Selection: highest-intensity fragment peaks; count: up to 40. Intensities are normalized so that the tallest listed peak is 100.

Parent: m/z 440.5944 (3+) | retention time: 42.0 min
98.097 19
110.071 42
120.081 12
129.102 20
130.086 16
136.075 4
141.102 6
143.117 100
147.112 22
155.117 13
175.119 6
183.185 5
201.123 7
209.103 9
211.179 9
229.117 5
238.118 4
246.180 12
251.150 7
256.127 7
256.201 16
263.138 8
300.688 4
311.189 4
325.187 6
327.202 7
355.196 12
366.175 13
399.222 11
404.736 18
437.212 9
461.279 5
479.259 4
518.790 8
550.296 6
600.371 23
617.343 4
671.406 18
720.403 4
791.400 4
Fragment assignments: 110.071 -> immonium H, 129.102 -> y1-H2O, 130.086 -> y1-NH3, 143.117 -> a1, 147.112 -> y1, 201.123 -> int. ID-CO, 209.103 -> int. HA, 229.117 -> int. ID, 238.118 -> int. APS-H2O, 246.180 -> y2, 251.150 -> int. LH, 256.127 -> int. APS, 256.201 -> a2, 300.688 -> y6++, 325.187 -> b5++, 327.202 -> y7-H2O++, 355.196 -> int. PSAV, 366.175 -> int. DLH, 399.222 -> b3, 404.736 -> y8++, 437.212 -> int. DLHA, 461.279 -> y9++, 479.259 -> b9-H2O++, 518.790 -> y10++, 600.371 -> y6, 671.406 -> y7, 720.403 -> b6
Sequences that fit:
1) [Carbamidomethyl]-LIDLHAPSAVVK, 70%
Precursor neutral mass: 1318.761 Da

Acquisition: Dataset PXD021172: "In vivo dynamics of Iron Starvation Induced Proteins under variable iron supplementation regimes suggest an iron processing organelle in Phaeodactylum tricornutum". Organism: Phaeodactylum tricornutum. Recorded for this sample: material: cells. Proteolysis was carried out with trypsin. The mass spectrometer used for acquisition was Q Exactive Plus.